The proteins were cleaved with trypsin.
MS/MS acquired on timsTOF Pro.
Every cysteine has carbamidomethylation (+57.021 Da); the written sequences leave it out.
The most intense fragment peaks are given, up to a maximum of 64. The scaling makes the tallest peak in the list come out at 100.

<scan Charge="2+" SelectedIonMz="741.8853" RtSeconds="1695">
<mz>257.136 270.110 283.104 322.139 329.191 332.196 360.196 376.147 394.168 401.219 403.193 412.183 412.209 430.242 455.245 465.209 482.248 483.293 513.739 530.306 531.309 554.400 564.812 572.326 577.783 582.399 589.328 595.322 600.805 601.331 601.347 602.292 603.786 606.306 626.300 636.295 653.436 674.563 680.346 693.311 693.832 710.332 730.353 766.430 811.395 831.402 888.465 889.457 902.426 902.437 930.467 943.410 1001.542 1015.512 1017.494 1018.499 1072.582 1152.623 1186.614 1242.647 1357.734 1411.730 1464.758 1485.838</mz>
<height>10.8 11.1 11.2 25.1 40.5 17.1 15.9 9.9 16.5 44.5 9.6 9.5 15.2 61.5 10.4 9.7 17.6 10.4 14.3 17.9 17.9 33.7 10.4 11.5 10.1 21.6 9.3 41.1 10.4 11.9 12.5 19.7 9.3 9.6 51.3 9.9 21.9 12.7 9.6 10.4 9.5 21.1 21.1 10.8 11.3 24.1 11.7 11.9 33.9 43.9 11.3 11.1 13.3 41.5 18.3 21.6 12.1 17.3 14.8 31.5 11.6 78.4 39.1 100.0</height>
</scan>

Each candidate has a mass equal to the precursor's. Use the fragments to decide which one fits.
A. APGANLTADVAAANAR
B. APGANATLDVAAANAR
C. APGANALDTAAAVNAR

C (APGANALDTAAAVNAR). b and y ions that find a matching peak: 5 for A, 6 for B and 10 for C.

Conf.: 0.99
Explained peaks: y3 at 360.196 | b5-NH3 at 394.168 | b6-NH3 at 465.209 | y5 at 530.306 | b7 at 595.322 | y6 at 601.347 | b8-NH3 at 693.311 | b9 at 811.395 | y9 at 888.465 | y10 at 1001.542 | y11 at 1072.582 | y12 at 1186.614 | y15 at 1411.730